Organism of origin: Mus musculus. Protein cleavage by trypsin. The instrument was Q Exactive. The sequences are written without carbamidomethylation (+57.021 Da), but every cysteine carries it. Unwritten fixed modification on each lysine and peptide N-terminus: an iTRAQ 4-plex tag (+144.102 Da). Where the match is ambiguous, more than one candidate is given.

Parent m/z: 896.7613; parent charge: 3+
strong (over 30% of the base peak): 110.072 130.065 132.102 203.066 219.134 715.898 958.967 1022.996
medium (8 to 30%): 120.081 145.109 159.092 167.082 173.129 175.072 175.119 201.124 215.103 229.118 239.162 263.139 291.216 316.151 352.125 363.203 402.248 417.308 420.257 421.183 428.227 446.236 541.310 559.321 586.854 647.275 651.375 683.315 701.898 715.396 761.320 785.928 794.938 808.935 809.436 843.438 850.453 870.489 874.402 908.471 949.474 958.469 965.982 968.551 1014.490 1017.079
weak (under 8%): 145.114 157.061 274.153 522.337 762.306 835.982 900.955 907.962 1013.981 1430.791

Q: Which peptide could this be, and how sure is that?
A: KPKQEEEEWT(+79.97)DDDLVDSL
Reliability: 99%

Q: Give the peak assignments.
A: 715.898 (b8^2), 1022.996 (b13-H3PO4^2), 219.134 (y2), 132.102 (y1), 651.375 (b7^2), 159.092 (imm. W), 201.124 (y2-H2O), 145.109 (cleaved tag), 417.308 (b1), 586.854 (b6^2), 809.436 (b9^2+i), 850.453 (b10-H3PO4^2), 316.151 (y3-H2O), 908.471 (b11-H3PO4^2+i), 808.935 (b9^2), 522.337 (b5^2), 907.962 (b11-H3PO4^2), 1430.791 (b8)

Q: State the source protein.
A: Cyclin-H (Ccnh, Q61458), residues 306 to 323.

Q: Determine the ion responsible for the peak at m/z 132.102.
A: The ion y1 accounts for m/z 132.102: the last residue (L), charge 1+.

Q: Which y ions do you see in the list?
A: y1 and y2.